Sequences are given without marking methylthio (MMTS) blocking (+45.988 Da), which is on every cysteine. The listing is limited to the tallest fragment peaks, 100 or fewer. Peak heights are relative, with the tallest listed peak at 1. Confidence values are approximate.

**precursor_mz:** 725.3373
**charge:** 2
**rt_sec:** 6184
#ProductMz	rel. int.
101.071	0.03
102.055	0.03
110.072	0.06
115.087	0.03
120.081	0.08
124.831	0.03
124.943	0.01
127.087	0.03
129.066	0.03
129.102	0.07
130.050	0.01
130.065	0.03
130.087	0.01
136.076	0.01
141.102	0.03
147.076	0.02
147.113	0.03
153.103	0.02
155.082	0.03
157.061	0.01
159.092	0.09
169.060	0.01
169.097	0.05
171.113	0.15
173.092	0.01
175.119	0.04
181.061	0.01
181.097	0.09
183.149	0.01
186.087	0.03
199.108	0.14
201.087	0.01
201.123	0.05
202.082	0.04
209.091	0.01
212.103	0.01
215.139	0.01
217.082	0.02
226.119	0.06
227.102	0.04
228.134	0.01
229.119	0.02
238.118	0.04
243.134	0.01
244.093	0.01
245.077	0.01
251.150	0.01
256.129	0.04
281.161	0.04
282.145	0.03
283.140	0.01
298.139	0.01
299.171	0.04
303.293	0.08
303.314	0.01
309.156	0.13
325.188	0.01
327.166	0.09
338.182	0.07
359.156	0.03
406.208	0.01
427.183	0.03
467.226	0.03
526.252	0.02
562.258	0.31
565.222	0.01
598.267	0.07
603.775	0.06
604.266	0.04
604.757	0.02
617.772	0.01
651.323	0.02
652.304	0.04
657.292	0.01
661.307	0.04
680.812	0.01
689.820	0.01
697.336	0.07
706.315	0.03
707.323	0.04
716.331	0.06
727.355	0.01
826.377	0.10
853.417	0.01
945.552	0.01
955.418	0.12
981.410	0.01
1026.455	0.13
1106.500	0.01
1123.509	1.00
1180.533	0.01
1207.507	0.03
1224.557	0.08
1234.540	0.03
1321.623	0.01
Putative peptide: AGPTPAEEVMEYR
Confidence in the match: very high, 99%
PTMs: none
Formula: C62H96N16O22S
Mass error: -0.4 ppm
Share of listed intensity explained: 74%
Bond coverage: 12 of 12
Organism: Mus musculus
Measured neutral mass: 1448.660 Da
Fragment annotation:
1123.509,y9
562.258,y9 2+
171.113,int(PT-CO)
199.108,int(PT)
1026.455,y8
309.156,b4-H2O
955.418,y7
826.377,y6
181.097,int(PT-H2O)
327.166,b4
1224.557,y10
598.267,y4
338.182,y2
697.336,y5
226.119,b3
603.775,y10-H2O 2+
716.331,precursor-H2O 2+
201.123,int(EV-CO)
169.097,int(PA)
175.119,y1
238.118,int(GPT-H2O)
652.304,y11-H2O 2+
256.129,int(GPT)
604.266,y10-NH3 2+
661.307,y11 2+
299.171,a4
467.226,y3
101.071,a2
155.082,int(GP)
141.102,int(PA-CO)
102.055,imm(E)
127.087,int(GP-CO)
129.066,b2
427.183,int(PAEE)
229.119,int(EV)
526.252,int(PAEEV)
406.208,b5-H2O
136.076,imm(Y)
173.092,int(AE-CO)
298.139,int(PAE)
689.820,y12 2+
201.087,int(AE)
680.812,y12-H2O 2+
657.292,int(PAEEVM)

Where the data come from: The biological material was derived from Mus musculus. Protease used: trypsin. The spectra were recorded with HCD fragmentation.